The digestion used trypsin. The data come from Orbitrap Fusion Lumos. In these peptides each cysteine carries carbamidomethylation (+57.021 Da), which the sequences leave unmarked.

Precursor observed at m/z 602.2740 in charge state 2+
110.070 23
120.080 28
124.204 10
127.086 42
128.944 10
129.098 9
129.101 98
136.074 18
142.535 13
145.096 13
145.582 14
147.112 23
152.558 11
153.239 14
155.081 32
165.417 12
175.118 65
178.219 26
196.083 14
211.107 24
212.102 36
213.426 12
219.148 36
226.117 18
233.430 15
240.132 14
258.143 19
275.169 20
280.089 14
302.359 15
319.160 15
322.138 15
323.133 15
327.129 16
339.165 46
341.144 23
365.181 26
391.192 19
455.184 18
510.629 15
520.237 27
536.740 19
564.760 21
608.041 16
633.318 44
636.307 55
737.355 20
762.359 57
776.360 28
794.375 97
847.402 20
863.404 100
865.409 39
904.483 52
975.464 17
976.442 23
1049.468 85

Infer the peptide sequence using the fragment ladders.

From precursor m/z 602.2740 and charge 2+, the neutral mass comes to 1202.533 Da.

In the y series, reading runs from the C-terminus and begins at water plus a proton (19.018):
y1 175.118: +156.100 = R
y3 391.192: +216.074 = a gap that could be D + T, or E + S
y4 520.237: +129.045 = E
y5 633.318: +113.081 = L/I
y6 762.359: +129.041 = E
y7 863.404: +101.045 = T
y? 1049.468: +186.064 = a gap that could be W, or A + D, or E + G
Intact peptide (MH+) less the final y ion: 154.07 = a gap that could be G + P

b ions, from the N-terminus, starting at a proton (1.007):
b2 155.081: +154.074 = a gap that could be G + P
b3 212.102: +57.021 = G
b4 341.144: +129.042 = E

What the steps support is [gap 154.074]GETELE[gap 216.074]R; they leave the rest open. Any L could be I.

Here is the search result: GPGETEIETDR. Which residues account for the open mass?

GP accounts for the 154.074 gap (calc. 154.074).
TD accounts for the 216.074 gap (calc. 216.075).
Total: 1202.542 Da calculated, 1202.533 Da from the precursor.

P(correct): 99%
Peaks accounted for:
127.086: a2
155.081: b2
175.118: y1
212.102: b3
323.133: b4-H2O
341.144: b4
391.192: y3
520.237: y4
564.760: y10-H2O^2
633.318: y5
762.359: y6
863.404: y7
1049.468: y9